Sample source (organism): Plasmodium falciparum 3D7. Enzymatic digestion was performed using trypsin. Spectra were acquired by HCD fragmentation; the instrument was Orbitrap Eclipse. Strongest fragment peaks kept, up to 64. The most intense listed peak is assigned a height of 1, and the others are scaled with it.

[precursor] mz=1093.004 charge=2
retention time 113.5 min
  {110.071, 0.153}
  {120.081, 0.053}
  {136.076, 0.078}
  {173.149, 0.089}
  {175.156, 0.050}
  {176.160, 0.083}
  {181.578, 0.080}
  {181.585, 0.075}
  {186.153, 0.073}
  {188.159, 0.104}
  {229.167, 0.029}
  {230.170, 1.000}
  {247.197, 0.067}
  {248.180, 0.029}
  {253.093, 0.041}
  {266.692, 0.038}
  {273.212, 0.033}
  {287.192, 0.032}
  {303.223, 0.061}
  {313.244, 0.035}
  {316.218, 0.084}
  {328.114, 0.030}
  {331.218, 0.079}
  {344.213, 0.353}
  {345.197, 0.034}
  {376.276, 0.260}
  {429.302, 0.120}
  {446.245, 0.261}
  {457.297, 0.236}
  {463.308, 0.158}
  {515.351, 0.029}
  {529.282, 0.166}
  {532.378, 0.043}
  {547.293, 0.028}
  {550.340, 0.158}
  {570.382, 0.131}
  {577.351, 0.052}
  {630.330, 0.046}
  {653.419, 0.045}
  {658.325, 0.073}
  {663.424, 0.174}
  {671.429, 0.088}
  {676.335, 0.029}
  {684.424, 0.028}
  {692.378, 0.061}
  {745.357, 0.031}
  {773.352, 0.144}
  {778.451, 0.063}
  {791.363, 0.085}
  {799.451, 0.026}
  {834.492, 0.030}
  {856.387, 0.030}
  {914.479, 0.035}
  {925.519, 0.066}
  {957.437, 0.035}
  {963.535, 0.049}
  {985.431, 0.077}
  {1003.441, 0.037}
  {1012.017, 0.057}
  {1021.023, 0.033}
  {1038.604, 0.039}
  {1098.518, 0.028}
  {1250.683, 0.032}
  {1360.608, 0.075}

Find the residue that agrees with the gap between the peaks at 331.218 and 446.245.
For a gap of 115.027, the match is aspartate (D), with residue mass 115.027.

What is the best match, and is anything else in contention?
[+229.1629]-TDT[+79.9663]EDM[+15.9949]EIFDISSK[+229.1629] (99%)

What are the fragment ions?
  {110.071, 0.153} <none>
  {120.081, 0.053} <imm(F)>
  {136.076, 0.078} <none>
  {173.149, 0.089} <none>
  {175.156, 0.050} <none>
  {176.160, 0.083} <none>
  {181.578, 0.080} <none>
  {181.585, 0.075} <none>
  {186.153, 0.073} <none>
  {188.159, 0.104} <none>
  {229.167, 0.029} <none>
  {230.170, 1.000} <cleaved tag>
  {247.197, 0.067} <none>
  {248.180, 0.029} <none>
  {253.093, 0.041} <none>
  {266.692, 0.038} <none>
  {273.212, 0.033} <none>
  {287.192, 0.032} <none>
  {303.223, 0.061} <a1>
  {313.244, 0.035} <none>
  {316.218, 0.084} <none>
  {328.114, 0.030} <none>
  {331.218, 0.079} <b1>
  {344.213, 0.353} <none>
  {345.197, 0.034} <none>
  {376.276, 0.260} <y1>
  {429.302, 0.120} <none>
  {446.245, 0.261} <b2>
  {457.297, 0.236} <none>
  {463.308, 0.158} <y2>
  {515.351, 0.029} <none>
  {529.282, 0.166} <b3-H3PO4>
  {532.378, 0.043} <none>
  {547.293, 0.028} <none>
  {550.340, 0.158} <y3>
  {570.382, 0.131} <none>
  {577.351, 0.052} <none>
  {630.330, 0.046} <none>
  {653.419, 0.045} <none>
  {658.325, 0.073} <b4-H3PO4>
  {663.424, 0.174} <y4>
  {671.429, 0.088} <none>
  {676.335, 0.029} <none>
  {684.424, 0.028} <none>
  {692.378, 0.061} <none>
  {745.357, 0.031} <none>
  {773.352, 0.144} <b5-H3PO4>
  {778.451, 0.063} <y5>
  {791.363, 0.085} <none>
  {799.451, 0.026} <none>
  {834.492, 0.030} <none>
  {856.387, 0.030} <none>
  {914.479, 0.035} <none>
  {925.519, 0.066} <y6>
  {957.437, 0.035} <none>
  {963.535, 0.049} <none>
  {985.431, 0.077} <none>
  {1003.441, 0.037} <none>
  {1012.017, 0.057} <none>
  {1021.023, 0.033} <none>
  {1038.604, 0.039} <y7>
  {1098.518, 0.028} <none>
  {1250.683, 0.032} <y9-CH4SO>
  {1360.608, 0.075} <none>

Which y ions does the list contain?
y1, y2, y3, y4, y5, y6 and y7.

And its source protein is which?
VPS13 domain-containing protein, putative (PF3D7_1346400, C0H5H6), residues 281 to 294.